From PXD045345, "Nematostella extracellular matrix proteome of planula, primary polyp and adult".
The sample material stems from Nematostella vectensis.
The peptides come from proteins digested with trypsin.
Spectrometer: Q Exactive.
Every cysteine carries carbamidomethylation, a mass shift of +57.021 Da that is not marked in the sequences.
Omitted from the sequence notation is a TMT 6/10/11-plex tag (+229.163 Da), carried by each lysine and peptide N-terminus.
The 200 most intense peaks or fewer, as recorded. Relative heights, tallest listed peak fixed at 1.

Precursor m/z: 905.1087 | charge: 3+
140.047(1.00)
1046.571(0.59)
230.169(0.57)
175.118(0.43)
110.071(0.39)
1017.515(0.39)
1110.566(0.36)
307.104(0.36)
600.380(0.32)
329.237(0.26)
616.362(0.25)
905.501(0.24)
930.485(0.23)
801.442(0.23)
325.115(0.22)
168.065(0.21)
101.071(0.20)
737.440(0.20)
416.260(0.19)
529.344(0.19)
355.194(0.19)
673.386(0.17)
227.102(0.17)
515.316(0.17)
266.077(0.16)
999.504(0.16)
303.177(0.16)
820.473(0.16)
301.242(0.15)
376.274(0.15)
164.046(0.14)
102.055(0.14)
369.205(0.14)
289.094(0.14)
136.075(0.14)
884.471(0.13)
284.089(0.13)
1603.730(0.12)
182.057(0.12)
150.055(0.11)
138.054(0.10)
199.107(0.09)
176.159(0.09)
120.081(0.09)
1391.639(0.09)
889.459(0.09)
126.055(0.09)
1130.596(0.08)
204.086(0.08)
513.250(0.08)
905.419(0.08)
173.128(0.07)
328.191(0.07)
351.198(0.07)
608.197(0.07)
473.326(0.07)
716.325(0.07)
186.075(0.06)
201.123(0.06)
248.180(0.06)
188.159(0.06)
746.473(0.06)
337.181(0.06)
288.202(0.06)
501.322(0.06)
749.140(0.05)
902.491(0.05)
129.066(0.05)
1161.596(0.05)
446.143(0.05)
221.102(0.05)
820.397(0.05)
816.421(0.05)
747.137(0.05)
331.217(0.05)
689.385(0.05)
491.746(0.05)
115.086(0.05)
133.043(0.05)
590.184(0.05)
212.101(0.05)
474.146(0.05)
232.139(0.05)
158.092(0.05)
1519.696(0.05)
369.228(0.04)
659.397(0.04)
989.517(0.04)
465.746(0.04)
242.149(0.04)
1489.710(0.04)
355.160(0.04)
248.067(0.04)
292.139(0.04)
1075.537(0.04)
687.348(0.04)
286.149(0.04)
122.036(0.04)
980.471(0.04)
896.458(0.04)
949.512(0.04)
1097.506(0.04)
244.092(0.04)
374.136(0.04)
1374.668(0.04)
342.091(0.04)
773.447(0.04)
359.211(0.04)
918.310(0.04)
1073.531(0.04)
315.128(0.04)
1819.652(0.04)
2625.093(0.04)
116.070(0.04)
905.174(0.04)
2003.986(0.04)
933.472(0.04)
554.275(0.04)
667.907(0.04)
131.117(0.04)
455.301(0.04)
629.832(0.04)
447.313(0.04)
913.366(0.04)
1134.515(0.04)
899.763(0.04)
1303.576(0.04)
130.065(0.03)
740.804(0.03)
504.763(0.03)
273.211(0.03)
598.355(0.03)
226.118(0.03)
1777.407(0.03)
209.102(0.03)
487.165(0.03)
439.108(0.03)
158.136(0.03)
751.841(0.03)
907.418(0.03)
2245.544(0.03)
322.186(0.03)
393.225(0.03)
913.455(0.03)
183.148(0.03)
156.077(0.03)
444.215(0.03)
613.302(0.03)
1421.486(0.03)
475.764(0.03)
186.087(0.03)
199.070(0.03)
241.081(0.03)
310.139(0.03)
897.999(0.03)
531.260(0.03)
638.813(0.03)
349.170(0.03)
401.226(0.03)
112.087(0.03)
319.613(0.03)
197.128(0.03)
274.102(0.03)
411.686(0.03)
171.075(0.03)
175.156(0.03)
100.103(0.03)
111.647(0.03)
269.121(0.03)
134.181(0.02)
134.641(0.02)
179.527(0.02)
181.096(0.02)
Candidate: VWTGQESLQDDDPEM[Oxidation]HALIQR
Conf.: very strong
Mods: oxidation on M15 | Calculated mass: 2712.3016 Da | Backbone bonds with an ion: 17 of 20 | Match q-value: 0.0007 | Protein match: glycine hydroxymethyltransferase (NEMVEDRAFT_v1g184037, A7S060) | Location: 32-52 | Neutral mass: 2712.304 Da | Termini: one end was not made by the enzyme | Residues the ladder does not order: Q9-D11, P13-E14
Ions assigned: 175.12 is y1, 303.18 is y2, 416.26 is y3, 529.34 is y4, 600.38 is y5, 737.44 is y6, 369.23 is y6^2, 884.47 is y7, 1110.57 is y9, 613.30 is y10^2, 329.24 is b1, 515.32 is b2, 616.36 is b3, 673.39 is b4, 801.44 is b5, 930.49 is b6, 1017.52 is b7, 1130.60 is b8, 1603.73 is b12, 158.09 is y1-NH3, 286.15 is y2-NH3, 820.47 is y7-CH4SO, 949.51 is y8-CH4SO, 1046.57 is y9-CH4SO, 1161.60 is y10-CH4SO, 598.36 is b3-H2O, 913.46 is b6-NH3, 999.50 is b7-H2O, 301.24 is a1, 773.45 is a5, 902.49 is a6, 989.52 is a7, 315.13 is internal GQE, 322.19 is internal HAL, 374.14 is internal PEM[Oxidation], 474.15 is internal QDDD, 101.07 is Imm-Q, 102.06 is Imm-E, 110.07 is Imm-H, 112.09 is Imm-R-NH3, 230.17 is whole tag